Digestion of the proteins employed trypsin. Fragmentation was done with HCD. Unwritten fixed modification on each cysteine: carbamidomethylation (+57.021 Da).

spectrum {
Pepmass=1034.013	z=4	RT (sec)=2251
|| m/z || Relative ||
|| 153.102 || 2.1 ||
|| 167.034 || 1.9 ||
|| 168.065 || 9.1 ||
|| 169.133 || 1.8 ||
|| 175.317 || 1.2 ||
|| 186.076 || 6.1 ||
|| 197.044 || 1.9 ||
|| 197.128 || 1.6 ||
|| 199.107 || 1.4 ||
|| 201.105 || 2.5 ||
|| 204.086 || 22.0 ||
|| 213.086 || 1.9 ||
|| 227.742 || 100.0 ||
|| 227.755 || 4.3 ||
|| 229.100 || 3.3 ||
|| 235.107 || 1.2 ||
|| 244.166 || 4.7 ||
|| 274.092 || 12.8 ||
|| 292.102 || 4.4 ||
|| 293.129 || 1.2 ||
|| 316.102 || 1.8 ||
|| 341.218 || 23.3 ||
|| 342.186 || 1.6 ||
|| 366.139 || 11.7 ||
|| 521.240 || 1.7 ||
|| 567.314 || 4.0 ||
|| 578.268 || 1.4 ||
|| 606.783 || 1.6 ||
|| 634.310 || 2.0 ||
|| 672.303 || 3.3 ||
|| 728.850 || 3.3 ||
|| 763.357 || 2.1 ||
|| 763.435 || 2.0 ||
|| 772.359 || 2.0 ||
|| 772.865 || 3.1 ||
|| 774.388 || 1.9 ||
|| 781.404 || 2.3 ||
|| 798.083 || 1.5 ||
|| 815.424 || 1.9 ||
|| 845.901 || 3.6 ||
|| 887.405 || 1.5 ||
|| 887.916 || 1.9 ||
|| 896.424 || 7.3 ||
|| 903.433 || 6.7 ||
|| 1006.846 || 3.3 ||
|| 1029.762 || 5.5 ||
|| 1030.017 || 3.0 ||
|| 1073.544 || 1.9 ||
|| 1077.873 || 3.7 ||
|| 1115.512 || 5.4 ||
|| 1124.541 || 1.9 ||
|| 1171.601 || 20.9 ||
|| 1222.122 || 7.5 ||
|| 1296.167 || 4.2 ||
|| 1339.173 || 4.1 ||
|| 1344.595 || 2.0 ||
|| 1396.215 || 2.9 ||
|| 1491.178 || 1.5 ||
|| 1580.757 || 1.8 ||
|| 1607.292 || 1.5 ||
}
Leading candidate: APSHQGPVEPDPMLSFTPVTLQSRPEPSSGDGAPVPEPPK [0.90]
PTMs: none
Monoisotopic mass: 4132.0212 Da
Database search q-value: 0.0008
Residues whose order the peaks leave open: A1-Q5, P7-V8, P10-D11, P18-V19, T20-A33, P34-V35, P36-E37, P39-K40
Assignments: 244.166 [y2], 341.218 [y3], 342.186 [int PML], 521.240 [b5], 567.314 [y5], 578.268 [b6], 606.783 [b12++], 672.303 [b13++], 728.850 [b14++], 763.357 [b15-H2O++], 763.435 [y7], 772.359 [b15++], 772.865 [b15++ iso1], 774.388 [b8], 781.404 [y23+++], 845.901 [b16++], 887.405 [b17-H2O++], 887.916 [b17-NH3++], 896.424 [b17++], 903.433 [b9], 1006.846 [y29+++], 1029.762 [precursor-NH3++++], 1030.017 [precursor-NH3++++ iso1], 1073.544 [y21++], 1115.512 [b11], 1171.601 [y23++], 1222.122 [y24++], 1339.173 [y26++], 1607.292 [y31-NH3++]